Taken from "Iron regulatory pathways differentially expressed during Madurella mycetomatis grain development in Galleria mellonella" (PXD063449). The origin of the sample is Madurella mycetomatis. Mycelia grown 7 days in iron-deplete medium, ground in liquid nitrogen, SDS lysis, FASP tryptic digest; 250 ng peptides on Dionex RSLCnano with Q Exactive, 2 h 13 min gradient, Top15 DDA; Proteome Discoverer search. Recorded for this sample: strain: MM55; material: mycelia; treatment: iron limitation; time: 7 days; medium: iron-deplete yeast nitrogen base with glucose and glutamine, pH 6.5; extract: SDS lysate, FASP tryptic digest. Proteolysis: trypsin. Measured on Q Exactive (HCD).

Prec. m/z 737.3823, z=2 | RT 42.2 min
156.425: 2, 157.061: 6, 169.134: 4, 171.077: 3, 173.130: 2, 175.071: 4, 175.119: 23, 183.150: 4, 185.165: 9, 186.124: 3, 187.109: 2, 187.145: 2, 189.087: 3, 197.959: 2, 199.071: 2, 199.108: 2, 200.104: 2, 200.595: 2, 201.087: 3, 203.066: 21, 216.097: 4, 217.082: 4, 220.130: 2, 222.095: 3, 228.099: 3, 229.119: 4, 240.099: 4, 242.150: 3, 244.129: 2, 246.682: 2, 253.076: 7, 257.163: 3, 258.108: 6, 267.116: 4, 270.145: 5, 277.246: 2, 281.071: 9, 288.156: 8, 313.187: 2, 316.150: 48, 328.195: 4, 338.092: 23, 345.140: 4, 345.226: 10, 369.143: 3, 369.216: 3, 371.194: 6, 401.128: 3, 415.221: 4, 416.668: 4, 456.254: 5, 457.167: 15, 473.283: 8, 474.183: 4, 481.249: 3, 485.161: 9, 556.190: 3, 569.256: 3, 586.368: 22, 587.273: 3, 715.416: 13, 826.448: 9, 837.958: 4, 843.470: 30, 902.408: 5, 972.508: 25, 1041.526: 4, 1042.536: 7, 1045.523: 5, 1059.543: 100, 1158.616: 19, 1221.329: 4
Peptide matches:
- SDLVSEQELQAVR: very strong, 99%
Chemical formula: C61H104N18O24
Precursor error: +2.0 ppm
Bonds covered: 10 of 12
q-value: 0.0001
Observed mass: 1472.750 Da
Residues the ladder does not order: S1-D2, A11-V12
Fragment ions: {"175.07": "a2", "175.12": "y1", "187.11": "internal VS", "189.09": "internal SE-CO", "199.07": "internal SE-H2O", "200.10": "internal QA", "203.07": "b2", "217.08": "internal SE", "229.12": "internal DL", "240.10": "internal EQ-H2O", "242.15": "internal LQ", "257.16": "y2-NH3", "258.11": "internal EQ", "288.16": "a3", "313.19": "internal LQA", "316.15": "b3", "328.20": "y3-NH3", "345.14": "internal SEQ", "345.23": "y3", "371.19": "internal QEL", "415.22": "b4", "456.25": "y4-NH3", "473.28": "y4", "474.18": "internal SEQE", "586.37": "y5", "715.42": "y6", "826.45": "y7-NH3", "843.47": "y7", "972.51": "y8", "1041.53": "y9-H2O", "1059.54": "y9", "1158.62": "y10"}